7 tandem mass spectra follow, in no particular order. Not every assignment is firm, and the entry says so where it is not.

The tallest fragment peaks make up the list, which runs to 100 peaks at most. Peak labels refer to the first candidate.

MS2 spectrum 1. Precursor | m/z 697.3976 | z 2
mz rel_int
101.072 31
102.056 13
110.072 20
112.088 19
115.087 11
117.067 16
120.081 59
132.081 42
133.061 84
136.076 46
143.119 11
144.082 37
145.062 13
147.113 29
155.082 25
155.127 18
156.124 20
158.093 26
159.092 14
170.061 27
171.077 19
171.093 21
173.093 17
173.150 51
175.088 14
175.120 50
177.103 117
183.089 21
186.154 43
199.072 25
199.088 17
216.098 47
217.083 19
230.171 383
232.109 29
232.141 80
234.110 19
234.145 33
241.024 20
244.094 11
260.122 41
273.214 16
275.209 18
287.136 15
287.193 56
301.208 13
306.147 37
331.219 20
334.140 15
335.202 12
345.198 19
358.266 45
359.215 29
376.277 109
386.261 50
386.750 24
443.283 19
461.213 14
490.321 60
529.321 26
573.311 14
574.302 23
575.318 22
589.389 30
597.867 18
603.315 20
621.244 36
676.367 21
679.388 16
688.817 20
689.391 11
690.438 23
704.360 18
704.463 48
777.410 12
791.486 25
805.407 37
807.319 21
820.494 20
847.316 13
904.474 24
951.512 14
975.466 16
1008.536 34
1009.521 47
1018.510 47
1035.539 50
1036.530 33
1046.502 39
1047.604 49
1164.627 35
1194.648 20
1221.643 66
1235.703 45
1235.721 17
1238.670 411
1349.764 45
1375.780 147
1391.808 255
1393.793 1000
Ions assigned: y1 +K[+229.1629] = 376.28, y2 +N = 490.32, y3 +V = 589.39, y4 +T = 690.44, y5 +T = 791.49, y6 +C[+57.0215] = 951.51, y7 +G = 1008.54, b1 +[+229.1629]-G = 287.19, b2 +V = 386.26, b3 +G = 443.28, b4 +C[+57.0215] = 603.32, b5 +T = 704.36, b6 +T = 805.41, b7 +V = 904.47, a2 = 358.27, a4 = 575.32, a5 = 676.37, parent = 1393.79, whole tag = 230.17
Match: [+229.1629]-GVGC[+57.0215]TTVNK[+229.1629], good, 90%

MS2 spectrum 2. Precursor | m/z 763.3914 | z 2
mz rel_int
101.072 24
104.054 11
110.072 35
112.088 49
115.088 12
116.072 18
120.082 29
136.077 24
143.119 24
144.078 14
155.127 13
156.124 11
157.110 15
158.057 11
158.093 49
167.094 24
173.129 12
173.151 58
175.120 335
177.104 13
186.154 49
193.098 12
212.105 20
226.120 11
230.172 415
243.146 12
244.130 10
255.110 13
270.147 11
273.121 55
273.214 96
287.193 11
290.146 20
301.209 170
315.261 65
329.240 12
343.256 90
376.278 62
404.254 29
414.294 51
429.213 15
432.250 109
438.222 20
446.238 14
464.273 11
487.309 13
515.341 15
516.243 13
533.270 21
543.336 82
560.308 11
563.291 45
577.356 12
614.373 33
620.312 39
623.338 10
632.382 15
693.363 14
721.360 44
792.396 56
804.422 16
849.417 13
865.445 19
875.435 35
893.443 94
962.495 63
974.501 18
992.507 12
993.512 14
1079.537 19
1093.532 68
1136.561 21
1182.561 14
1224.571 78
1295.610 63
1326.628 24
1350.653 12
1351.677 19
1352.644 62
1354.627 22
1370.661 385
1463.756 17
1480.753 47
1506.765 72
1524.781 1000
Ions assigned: y1 +R = 175.12, y2 +D = 290.15, y4 +GV = 446.24, y5 +S = 533.27, y8 +ATV = 804.42, y10 +GT = 962.50, y11 +M = 1093.53, y12 +M = 1224.57, b1 +[+229.1629]-A = 301.21, b2 +M = 432.25, b3 +M = 563.29, b4 +G = 620.31, b5 +T = 721.36, b6 +A = 792.40, b7 +T = 893.44, b8 +V = 992.51, b9 +S = 1079.54, b10 +G = 1136.56, b12 +VD = 1350.65, y1-H2O = 157.11, y1-NH3 = 158.09, y2-NH3 = 273.12, y4-NH3 = 429.21, y5-NH3 = 516.24, b7-H2O = 875.44, b8-H2O = 974.50, a1 = 273.21, a2 = 404.25, a5 = 693.36, a7 = 865.45, parent = 1524.78, int(VSG-H2O) = 226.12, int(VSG) = 244.13, Imm-M = 104.05, Imm-R-NH3 = 112.09, whole tag = 230.17, b8 M+1 = 993.51
Match: [+229.1629]-AMMGTATVSGVDR via the M+1 peak, firm, 99%

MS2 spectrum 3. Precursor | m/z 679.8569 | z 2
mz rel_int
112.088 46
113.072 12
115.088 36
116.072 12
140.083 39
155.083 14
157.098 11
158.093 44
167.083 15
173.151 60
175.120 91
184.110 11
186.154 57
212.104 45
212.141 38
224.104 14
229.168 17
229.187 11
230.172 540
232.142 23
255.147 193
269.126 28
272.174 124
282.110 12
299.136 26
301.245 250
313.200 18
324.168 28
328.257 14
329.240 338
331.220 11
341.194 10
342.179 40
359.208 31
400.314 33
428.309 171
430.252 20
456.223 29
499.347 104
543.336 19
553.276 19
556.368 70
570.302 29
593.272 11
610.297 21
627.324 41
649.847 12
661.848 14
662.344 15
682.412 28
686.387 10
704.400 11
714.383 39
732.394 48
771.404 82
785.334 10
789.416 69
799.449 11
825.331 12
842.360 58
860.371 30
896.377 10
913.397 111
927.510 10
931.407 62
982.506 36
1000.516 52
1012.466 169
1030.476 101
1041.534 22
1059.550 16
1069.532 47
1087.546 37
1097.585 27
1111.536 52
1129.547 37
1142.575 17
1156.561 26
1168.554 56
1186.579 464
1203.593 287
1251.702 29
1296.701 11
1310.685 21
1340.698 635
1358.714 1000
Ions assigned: no ion series assigned
Match: unassigned

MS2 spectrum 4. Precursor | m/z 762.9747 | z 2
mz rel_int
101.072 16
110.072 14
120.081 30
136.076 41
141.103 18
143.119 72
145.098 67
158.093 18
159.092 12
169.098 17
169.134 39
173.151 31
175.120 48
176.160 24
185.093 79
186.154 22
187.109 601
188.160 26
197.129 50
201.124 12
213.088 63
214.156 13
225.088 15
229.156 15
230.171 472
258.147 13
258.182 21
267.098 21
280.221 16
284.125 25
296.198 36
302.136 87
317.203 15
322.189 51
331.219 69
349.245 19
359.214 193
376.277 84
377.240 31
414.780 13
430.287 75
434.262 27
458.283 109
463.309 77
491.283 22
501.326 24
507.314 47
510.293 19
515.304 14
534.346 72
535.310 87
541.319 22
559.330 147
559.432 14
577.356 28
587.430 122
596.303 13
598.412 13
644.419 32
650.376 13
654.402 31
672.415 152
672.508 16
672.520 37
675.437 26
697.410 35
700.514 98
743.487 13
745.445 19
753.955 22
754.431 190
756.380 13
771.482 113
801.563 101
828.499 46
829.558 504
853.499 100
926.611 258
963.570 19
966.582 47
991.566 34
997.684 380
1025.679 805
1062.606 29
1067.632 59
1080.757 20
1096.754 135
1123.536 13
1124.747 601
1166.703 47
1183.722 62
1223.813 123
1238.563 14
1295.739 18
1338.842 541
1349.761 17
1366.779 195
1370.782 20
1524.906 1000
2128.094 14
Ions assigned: y2 +PA = 187.11, y3 +D = 302.14, b1 +[+229.1629]-K[+229.1629] = 587.43, b2 +L = 700.51, b3 +E = 829.56, b4 +P = 926.61, b5 +V = 1025.68, b6 +V = 1124.75, b7 +V = 1223.81, b8 +D = 1338.84, y2-H2O = 169.10, y3-H2O = 284.13, a1 = 559.43, a2 = 672.52, a3 = 801.56, a5 = 997.68, a6 = 1096.75, int(PV-CO) = 169.13, int(DP-CO) = 185.09, int(PV) = 197.13, int(DP) = 213.09, int(PVV) = 296.20, int(PVVVD) = 510.29, whole tag = 230.17
Match: [+229.1629]-K[+229.1629]LEPVVVDPA, firm, 99%

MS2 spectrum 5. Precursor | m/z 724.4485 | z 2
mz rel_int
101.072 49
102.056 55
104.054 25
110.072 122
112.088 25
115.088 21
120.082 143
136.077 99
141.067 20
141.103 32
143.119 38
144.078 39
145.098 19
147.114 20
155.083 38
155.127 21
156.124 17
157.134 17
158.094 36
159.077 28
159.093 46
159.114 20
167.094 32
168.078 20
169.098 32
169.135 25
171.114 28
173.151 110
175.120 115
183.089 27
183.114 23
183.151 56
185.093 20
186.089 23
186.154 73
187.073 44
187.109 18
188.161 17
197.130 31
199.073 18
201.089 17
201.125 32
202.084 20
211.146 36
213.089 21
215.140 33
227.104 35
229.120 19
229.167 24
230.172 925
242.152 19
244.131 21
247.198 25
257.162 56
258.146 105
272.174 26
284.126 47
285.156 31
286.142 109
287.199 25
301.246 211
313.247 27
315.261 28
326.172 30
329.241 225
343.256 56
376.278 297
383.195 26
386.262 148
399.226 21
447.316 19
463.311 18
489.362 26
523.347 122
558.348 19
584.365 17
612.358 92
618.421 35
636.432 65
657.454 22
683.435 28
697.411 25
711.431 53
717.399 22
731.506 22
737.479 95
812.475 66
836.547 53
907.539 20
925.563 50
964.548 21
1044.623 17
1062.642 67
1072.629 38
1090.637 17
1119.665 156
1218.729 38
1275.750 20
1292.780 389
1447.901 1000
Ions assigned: y1 +K[+229.1629] = 376.28, y2 +F = 523.35, y3 +L = 636.43, y4 +T = 737.48, y5 +V = 836.55, y7 +PE = 1062.64, y8 +G = 1119.67, b1 +[+229.1629]-V = 329.24, b2 +G = 386.26, b4 +PE = 612.36, b5 +V = 711.43, b6 +T = 812.48, b7 +L = 925.56, b8 +F = 1072.63, y3-H2O = 618.42, a1 = 301.25, a4 = 584.37, a5 = 683.44, parent = 1447.90, int(GPE) = 284.13, int(PEV) = 326.17, int(GPEV) = 383.20, Imm-E = 102.06, Imm-F = 120.08, whole tag = 230.17
Match: [+229.1629]-VGPEVTLFK[+229.1629], firm, 99%

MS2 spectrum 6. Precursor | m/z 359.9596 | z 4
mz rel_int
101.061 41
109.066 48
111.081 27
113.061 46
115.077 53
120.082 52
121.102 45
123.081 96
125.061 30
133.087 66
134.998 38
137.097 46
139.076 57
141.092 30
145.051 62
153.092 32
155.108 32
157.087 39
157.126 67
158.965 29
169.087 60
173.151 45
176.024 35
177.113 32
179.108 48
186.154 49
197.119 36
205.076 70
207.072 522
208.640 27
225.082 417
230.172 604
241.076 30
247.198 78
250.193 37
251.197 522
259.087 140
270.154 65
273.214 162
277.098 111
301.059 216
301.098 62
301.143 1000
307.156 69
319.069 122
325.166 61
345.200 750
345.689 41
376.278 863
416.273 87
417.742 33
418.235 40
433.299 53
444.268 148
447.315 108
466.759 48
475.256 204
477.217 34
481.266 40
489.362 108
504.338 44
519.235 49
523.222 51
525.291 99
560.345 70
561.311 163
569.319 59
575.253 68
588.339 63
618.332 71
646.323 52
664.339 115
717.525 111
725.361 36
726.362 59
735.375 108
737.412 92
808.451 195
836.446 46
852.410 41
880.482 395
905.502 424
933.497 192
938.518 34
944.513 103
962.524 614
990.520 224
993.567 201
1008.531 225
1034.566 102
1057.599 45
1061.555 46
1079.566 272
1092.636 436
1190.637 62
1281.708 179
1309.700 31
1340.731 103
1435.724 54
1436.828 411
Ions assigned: no ion series assigned
Match: none found

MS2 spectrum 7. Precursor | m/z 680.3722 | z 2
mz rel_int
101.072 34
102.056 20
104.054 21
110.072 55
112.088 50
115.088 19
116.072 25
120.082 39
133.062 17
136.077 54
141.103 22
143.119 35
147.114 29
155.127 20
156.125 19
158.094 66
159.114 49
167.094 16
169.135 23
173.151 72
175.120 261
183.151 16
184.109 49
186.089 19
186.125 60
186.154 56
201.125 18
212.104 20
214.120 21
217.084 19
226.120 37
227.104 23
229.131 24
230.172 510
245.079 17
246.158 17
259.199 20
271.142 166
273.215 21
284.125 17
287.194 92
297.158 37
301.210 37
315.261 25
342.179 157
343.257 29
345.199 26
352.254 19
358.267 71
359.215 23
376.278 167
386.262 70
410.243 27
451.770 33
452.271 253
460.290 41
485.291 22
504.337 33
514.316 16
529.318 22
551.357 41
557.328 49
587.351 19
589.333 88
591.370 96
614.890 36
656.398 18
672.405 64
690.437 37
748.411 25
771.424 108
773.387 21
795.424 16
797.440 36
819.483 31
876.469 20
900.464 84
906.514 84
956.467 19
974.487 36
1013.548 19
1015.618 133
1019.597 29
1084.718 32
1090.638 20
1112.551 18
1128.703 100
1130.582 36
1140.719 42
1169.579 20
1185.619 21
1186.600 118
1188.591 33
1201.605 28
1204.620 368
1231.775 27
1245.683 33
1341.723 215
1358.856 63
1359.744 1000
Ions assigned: y1 +R = 175.12, y2 +A = 246.16, y4 +IT = 460.29, y5 +E = 589.33, y9 = 974.49, b1 +[+229.1629]-G = 287.19, b2 +V = 386.26, b4 +GN = 557.33, b5 +V = 656.40, b6 +D = 771.42, b7 +E = 900.46, b8 +I = 1013.55, b10 +TA = 1185.62, y1-NH3 = 158.09, y2-NH3 = 229.13, y9-H2O = 956.47, a1 = 259.20, a2 = 358.27, parent = 1359.74, Imm-E = 102.06, Imm-R-NH3 = 112.09, whole tag = 230.17
Match: [+229.1629]-GVGNVDEITAR, firm, 99%

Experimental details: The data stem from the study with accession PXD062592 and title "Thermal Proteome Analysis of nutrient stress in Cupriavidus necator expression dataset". The sample analysed here came from Cupriavidus necator H16. The study examines how Cupriavidus necator H16 responds to nitrogen limitation, which induces PHA bioplastic production. Cells were grown 48 h in minimal gluconate medium with full or limited ammonium. They were compared by expression proteomics and by TMT-labelled thermal proteome profiling of intact cells across a heat gradient. Peptides were generated by digestion with trypsin. Source instrument: Q Exactive. Fragment peaks have been charge-reduced to 1+ wherever their charge could be determined.